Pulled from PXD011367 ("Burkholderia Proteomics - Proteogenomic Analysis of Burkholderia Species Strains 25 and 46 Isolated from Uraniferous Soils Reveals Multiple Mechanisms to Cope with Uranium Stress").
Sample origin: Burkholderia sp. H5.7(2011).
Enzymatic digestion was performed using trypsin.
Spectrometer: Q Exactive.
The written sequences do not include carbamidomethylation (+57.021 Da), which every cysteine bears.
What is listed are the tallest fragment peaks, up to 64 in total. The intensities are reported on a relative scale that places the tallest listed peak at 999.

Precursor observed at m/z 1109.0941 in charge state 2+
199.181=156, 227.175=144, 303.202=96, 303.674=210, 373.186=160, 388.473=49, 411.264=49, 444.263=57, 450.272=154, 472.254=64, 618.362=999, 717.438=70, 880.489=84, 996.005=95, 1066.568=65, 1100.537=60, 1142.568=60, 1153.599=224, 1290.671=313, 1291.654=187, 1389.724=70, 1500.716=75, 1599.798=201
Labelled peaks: {"a2": 199.181, "b2": 227.175, "y3": 303.202, "internal-PAFG": 373.186, "b4-18": 411.264, "y4": 450.272, "internal-PAFGV": 472.254, "y6": 618.362, "y7": 717.438, "y8": 880.489, "y18^2": 996.005, "y9": 1066.568, "y10": 1153.599, "y11": 1290.671, "y12": 1389.724, "b14": 1599.798}
Assignment: IITTANDVVHSWYVPAFGVK
Est. probability: 99%
PTMs: none
Molecular formula: C105H157N25O28
Monoisotopic mass: 2216.1630 Da
Mass error: +4.8 ppm
Bonds covered: 10 of 19
Measured neutral mass: 2216.174 Da